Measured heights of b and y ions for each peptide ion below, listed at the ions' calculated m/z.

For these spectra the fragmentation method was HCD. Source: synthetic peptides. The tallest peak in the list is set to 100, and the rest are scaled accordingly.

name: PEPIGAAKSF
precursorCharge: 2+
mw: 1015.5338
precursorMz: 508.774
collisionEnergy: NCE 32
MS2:
166.086 : 18 "y(1)"
227.103 : 92 "b(2)"
253.118 : 17 "y(2)"
324.155 : 8 "b(3)"
347.200 : 2 "y(7)^2+"
381.213 : 20 "y(3)"
395.727 : 73 "y(8)^2+"
426.235 : 2 "b(9)^2+"
437.239 : 4 "b(4)"
452.250 : 18 "y(4)"
494.261 : 2 "b(5)"
523.287 : 6 "y(5)"
565.298 : 5 "b(6)"
580.309 : 74 "y(6)"
636.335 : 7 "b(7)"
693.393 : 21 "y(7)"
764.430 : 2 "b(8)"
790.446 : 100 "y(8)"
919.488 : 6 "y(9)"

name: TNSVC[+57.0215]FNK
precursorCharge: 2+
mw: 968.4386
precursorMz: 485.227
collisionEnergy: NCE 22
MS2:
147.113 : 5 "y(1)"
216.098 : 48 "b(2)"
261.156 : 6 "y(2)"
303.130 : 11 "b(3)"
377.681 : 2 "y(6)^2+"
402.198 : 3 "b(4)"
408.224 : 8 "y(3)"
434.703 : 6 "y(7)^2+"
562.229 : 2 "b(5)"
568.255 : 48 "y(4)"
667.323 : 22 "y(5)"
754.355 : 100 "y(6)"
868.398 : 9 "y(7)"

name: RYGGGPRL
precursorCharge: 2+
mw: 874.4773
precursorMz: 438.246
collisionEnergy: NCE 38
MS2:
132.102 : 24 "y(1)"
372.699 : 17 "b(7)^2+"
377.193 : 4 "b(3)"
385.256 : 4 "y(3)"
434.215 : 14 "b(4)"
491.236 : 100 "b(5)"
499.299 : 20 "y(5)"
556.320 : 40 "y(6)"
588.289 : 18 "b(6)"
719.383 : 35 "y(7)"

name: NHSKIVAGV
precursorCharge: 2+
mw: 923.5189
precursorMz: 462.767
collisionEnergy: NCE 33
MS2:
118.086 : 54 "y(1)"
175.108 : 87 "y(2)"
246.145 : 27 "y(3)"
252.109 : 100 "b(2)"
339.141 : 18 "b(3)"
340.198 : 11 "b(6)^2+"
345.213 : 4 "y(4)"
375.716 : 5 "b(7)^2+"
404.227 : 5 "b(8)^2+"
405.745 : 27 "y(8)^2+"
467.236 : 22 "b(4)"
580.320 : 24 "b(5)"
673.424 : 33 "y(7)"
679.389 : 31 "b(6)"
750.426 : 11 "b(7)"
807.447 : 9 "b(8)"

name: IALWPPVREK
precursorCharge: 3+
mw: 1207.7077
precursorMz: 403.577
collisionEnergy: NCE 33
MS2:
147.113 : 3 "y(1)"
185.128 : 18 "b(2)"
298.213 : 2 "b(3)"
314.692 : 14 "y(5)^2+"
363.219 : 55 "y(6)^2+"
432.257 : 2 "y(3)"
456.259 : 2 "y(7)^2+"
531.325 : 5 "y(4)"
628.378 : 71 "y(5)"
725.430 : 100 "y(6)"
911.510 : 5 "y(7)"

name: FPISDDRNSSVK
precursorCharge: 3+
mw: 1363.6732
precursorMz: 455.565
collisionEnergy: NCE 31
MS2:
147.113 : 28 "y(1)"
245.128 : 9 "b(2)"
246.181 : 6 "y(2)"
345.698 : 7 "y(6)^2+"
403.212 : 64 "y(7)^2+"
420.245 : 2 "y(4)"
460.725 : 5 "y(8)^2+"
504.241 : 90 "y(9)^2+"
534.288 : 2 "y(5)"
560.257 : 6 "b(10)^2+"
560.783 : 100 "y(10)^2+"
609.310 : 88 "y(11)^2+"
690.389 : 4 "y(6)"
805.416 : 6 "y(7)"
920.443 : 4 "y(8)"
1007.475 : 23 "y(9)"
1120.559 : 4 "y(10)"

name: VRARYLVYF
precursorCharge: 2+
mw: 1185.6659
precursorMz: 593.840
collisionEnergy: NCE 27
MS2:
166.086 : 39 "y(1)"
256.177 : 15 "b(2)"
323.693 : 8 "b(5)^2+"
329.150 : 82 "y(2)"
380.235 : 18 "b(6)^2+"
429.769 : 52 "b(7)^2+"
511.301 : 100 "b(8)^2+"
544.306 : 8 "y(8)^2+"
858.531 : 10 "b(7)"
931.504 : 46 "y(7)"

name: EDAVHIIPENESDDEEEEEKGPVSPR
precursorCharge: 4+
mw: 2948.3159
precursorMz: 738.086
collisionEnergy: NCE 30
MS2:
175.119 : 2 "y(1)"
245.077 : 4 "b(2)"
272.172 : 9 "y(2)"
278.166 : 2 "y(5)^2+"
316.114 : 3 "b(3)"
333.166 : 2 "b(6)^2+"
359.204 : 18 "y(3)"
370.724 : 4 "y(7)^2+"
389.708 : 2 "b(7)^2+"
435.246 : 3 "y(8)^2+"
499.767 : 5 "y(9)^2+"
552.241 : 23 "b(5)"
555.325 : 15 "y(5)"
559.777 : 1 "b(10)^2+"
564.288 : 10 "y(10)^2+"
568.252 : 1 "y(15)^3+"
612.346 : 51 "y(6)"
624.299 : 4 "b(11)^2+"
628.810 : 16 "y(11)^2+"
665.325 : 48 "b(6)"
693.331 : 21 "y(12)^2+"
724.645 : 38 "y(19)^3+"
740.441 : 14 "y(7)"
750.844 : 40 "y(13)^2+"
778.409 : 66 "b(7)"
808.358 : 52 "y(14)^2+"
851.874 : 100 "y(15)^2+"
869.484 : 12 "y(8)"
916.395 : 24 "y(16)^2+"
973.417 : 28 "y(17)^2+"
998.527 : 8 "y(9)"
1004.505 : 13 "b(9)"
1037.938 : 9 "y(18)^2+"
1086.464 : 14 "y(19)^2+"
1118.548 : 5 "b(10)"
1127.569 : 7 "y(10)"
1256.612 : 3 "y(11)"

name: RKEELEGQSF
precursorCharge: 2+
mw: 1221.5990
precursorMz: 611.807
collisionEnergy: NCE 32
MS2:
166.086 : 68 "y(1)"
253.118 : 100 "y(2)"
285.203 : 7 "b(2)"
328.690 : 4 "b(5)^2+"
393.211 : 12 "b(6)^2+"
414.246 : 11 "b(3)"
421.722 : 7 "b(7)^2+"
485.751 : 28 "b(8)^2+"
529.267 : 24 "b(9)^2+"
543.289 : 32 "b(4)"
567.241 : 2 "y(5)"
656.373 : 40 "b(5)"
785.415 : 96 "b(6)"
842.437 : 55 "b(7)"
970.495 : 92 "b(8)"
1057.527 : 10 "b(9)"

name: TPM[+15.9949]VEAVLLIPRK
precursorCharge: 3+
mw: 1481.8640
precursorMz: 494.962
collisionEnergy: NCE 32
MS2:
147.113 : 2 "y(1)"
199.108 : 4 "b(2)"
200.637 : 4 "y(3)^2+"
257.179 : 5 "y(4)^2+"
313.721 : 3 "y(5)^2+"
370.263 : 10 "y(6)^2+"
400.267 : 100 "y(3)"
445.212 : 6 "b(4)"
513.351 : 56 "y(4)"
519.837 : 3 "y(9)^2+"
569.371 : 3 "y(10)^2+"
574.254 : 11 "b(5)"
626.435 : 84 "y(5)"
642.889 : 4 "y(11)^2+"
645.291 : 33 "b(6)"
691.415 : 4 "y(12)^2+"
739.519 : 36 "y(6)"
744.360 : 34 "b(7)"
838.587 : 4 "y(7)"
857.444 : 17 "b(8)"
909.624 : 3 "y(8)"
970.528 : 2 "b(9)"
1038.667 : 3 "y(9)"

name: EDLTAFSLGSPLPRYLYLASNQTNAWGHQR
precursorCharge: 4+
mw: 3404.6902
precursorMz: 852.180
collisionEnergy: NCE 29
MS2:
175.119 : 19 "y(1)"
245.077 : 100 "b(2)"
303.178 : 35 "y(2)"
358.161 : 40 "b(3)"
434.712 : 13 "y(7)^2+"
440.236 : 21 "y(3)"
459.209 : 26 "b(4)"
485.236 : 16 "y(8)^2+"
497.258 : 82 "y(4)"
530.246 : 27 "b(5)"
549.265 : 11 "y(9)^2+"
606.287 : 18 "y(10)^2+"
649.803 : 32 "y(11)^2+"
677.314 : 18 "b(6)"
683.337 : 63 "y(5)"
685.321 : 27 "y(12)^2+"
741.863 : 11 "y(13)^2+"
754.374 : 50 "y(6)"
795.745 : 26 "y(20)^3+"
823.395 : 8 "y(14)^2+"
824.422 : 10 "b(15)^2+"
824.756 : 18 "y(21)^3+"
843.763 : 79 "y(22)^3+"
868.417 : 65 "y(7)"
880.965 : 6 "b(16)^2+"
881.458 : 37 "y(23)^3+"
910.468 : 92 "y(24)^3+"
959.491 : 97 "y(25)^3+"
969.465 : 81 "y(8)"
983.170 : 60 "y(26)^3+"
1016.853 : 39 "y(27)^3+"
1088.046 : 16 "y(18)^2+"
1097.524 : 34 "y(9)"
1098.073 : 6 "b(20)^2+"
1193.114 : 55 "y(20)^2+"
1211.566 : 21 "y(10)"
1236.630 : 16 "y(21)^2+"
1265.141 : 34 "y(22)^2+"
1298.599 : 35 "y(11)"
1321.683 : 15 "y(23)^2+"
1365.199 : 15 "y(24)^2+"
1369.636 : 19 "y(12)"
1483.738 : 8 "b(27)^2+"

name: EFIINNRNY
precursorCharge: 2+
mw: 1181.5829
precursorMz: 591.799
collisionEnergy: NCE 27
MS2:
182.081 : 10 "y(1)"
277.118 : 52 "b(2)"
296.124 : 2 "y(2)"
390.202 : 16 "b(3)"
397.201 : 4 "y(6)^2+"
452.225 : 5 "y(3)"
453.743 : 6 "y(7)^2+"
503.286 : 1 "b(4)"
566.268 : 17 "y(4)"
680.311 : 100 "y(5)"
793.395 : 93 "y(6)"
887.473 : 2 "b(7)"
906.479 : 49 "y(7)"
1001.516 : 2 "b(8)"
1053.548 : 2 "y(8)"

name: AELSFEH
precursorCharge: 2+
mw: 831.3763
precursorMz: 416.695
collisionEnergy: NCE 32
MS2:
156.077 : 100 "y(1)"
201.087 : 42 "b(2)"
260.114 : 2 "y(4)^2+"
285.119 : 27 "y(2)"
432.188 : 19 "y(3)"
519.220 : 41 "y(4)"
632.304 : 22 "y(5)"
761.346 : 2 "y(6)"